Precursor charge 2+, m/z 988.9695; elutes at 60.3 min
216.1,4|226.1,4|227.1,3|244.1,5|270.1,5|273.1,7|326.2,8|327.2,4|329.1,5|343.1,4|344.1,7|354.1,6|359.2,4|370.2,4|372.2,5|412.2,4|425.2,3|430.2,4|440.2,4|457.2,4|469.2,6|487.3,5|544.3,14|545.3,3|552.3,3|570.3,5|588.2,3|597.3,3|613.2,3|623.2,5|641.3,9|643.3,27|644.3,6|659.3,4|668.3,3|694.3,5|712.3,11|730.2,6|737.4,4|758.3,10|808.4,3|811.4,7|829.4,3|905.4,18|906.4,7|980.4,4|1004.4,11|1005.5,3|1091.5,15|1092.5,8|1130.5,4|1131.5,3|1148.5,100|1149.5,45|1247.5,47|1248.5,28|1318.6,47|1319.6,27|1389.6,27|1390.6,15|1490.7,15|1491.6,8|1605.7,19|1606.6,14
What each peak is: 343.1 = y3 +AD[-18.0106]R | 457.2 = y4 +N | 544.3 = y5 +S | 643.3 = y6 +V | 758.3 = y7 +D | 905.4 = y8 +F | 1004.4 = y9 +V | 1091.5 = y10 +S | 1148.5 = y11 +G | 1247.5 = y12 +V | 1318.6 = y13 +A | 1389.6 = y14 +A | 1490.7 = y15 +T | 1605.7 = y16 +D | 216.1 = b3 +GTG | 273.1 = b4 +G | 372.2 = b5 +V | 487.3 = b6 +D | 588.2 = b7 +T | 659.3 = b8 +A | 730.2 = b9 +A | 829.4 = b10 +V | 326.2 = y3-NH3 | 1130.5 = y11-H2O | 354.1 = b5-H2O | 469.2 = b6-H2O | 570.3 = b7-H2O | 641.3 = b8-H2O | 712.3 = b9-H2O | 811.4 = b10-H2O | 344.1 = a5 | 545.3 = y5 iso1 | 644.3 = y6 iso1 | 906.4 = y8 iso1 | 1005.5 = y9 iso1 | 1092.5 = y10 iso1 | 1149.5 = y11 iso1 | 1248.5 = y12 iso1 | 1319.6 = y13 iso1 | 1390.6 = y14 iso1 | 1491.6 = y15 iso1 | 1606.6 = y16 iso1
Sequences that fit:
1. GTGGVDTAAVGSVFDVSNAD[-18.0106]R	0.85
Chemical formula: C82H129N25O32
Error: +0.5 ppm
Matched intensity: 88%
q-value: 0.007
From protein: Creatine kinase M-type (CKM, P06732)
Observed mass: 1975.924 Da
Order taken from the database: G1-G3, A19-R21

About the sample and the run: The biological material was derived from Homo sapiens. Cryosections lysed in SDS buffer with sonication, reduced (TCEP), alkylated (IAA), S-Trap trypsin digestion; nano-LC C18 120 min gradient, DIA acquisition on Orbitrap with iRT standards; MaxQuant library-based LFQ. Sample details: material: skeletal muscle biopsy; clinical group: healthy (no neuromuscular disorder); extract: whole tissue protein lysate, tryptic digest. The peptides come from proteins digested with trypsin. Instrument: Orbitrap Fusion Lumos, HCD. Fragment tolerance: 0.5 m/z.